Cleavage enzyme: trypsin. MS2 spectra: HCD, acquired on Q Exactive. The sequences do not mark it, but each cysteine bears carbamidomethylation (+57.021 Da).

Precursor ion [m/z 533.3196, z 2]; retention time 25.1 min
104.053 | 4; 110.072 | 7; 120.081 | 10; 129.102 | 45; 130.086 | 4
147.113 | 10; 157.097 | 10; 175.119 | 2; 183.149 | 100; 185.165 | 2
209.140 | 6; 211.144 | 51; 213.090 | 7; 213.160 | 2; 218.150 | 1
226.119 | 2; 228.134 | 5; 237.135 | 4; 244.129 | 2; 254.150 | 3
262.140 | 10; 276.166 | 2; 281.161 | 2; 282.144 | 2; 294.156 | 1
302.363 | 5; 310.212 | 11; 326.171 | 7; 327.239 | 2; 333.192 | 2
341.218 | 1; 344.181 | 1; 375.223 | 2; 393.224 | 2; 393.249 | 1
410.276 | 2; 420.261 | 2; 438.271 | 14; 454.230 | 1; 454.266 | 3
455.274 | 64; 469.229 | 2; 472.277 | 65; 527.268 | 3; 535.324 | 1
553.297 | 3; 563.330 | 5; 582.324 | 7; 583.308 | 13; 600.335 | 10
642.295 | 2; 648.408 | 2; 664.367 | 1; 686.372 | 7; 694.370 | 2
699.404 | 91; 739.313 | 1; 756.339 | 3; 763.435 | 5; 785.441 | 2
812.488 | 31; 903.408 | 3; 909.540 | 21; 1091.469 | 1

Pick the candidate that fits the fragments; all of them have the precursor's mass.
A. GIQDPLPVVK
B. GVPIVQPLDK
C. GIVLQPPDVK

GVPIVQPLDK, labeled B.

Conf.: 99%
Assignments: 129.102 -> a2, 130.086 -> y1-NH3, 147.113 -> y1, 157.097 -> b2, 183.149 -> int PI-CO, 185.165 -> int IV-CO, 211.144 -> int PI, 213.160 -> int IV, 226.119 -> int QP, 228.134 -> int VQ, 244.129 -> y2-H2O, 254.150 -> b3, 262.140 -> y2, 310.212 -> int VPI, 326.171 -> int PLD, 341.218 -> int IVQ, 375.223 -> y3, 438.271 -> int PIVQ, 454.230 -> int QPLD, 454.266 -> y4-H2O, 455.274 -> y8++, 472.277 -> y4, 535.324 -> int PIVQP, 582.324 -> y5-H2O, 583.308 -> y5-NH3, 600.335 -> y5, 648.408 -> int PIVQPL, 699.404 -> y6, 812.488 -> y7, 909.540 -> y8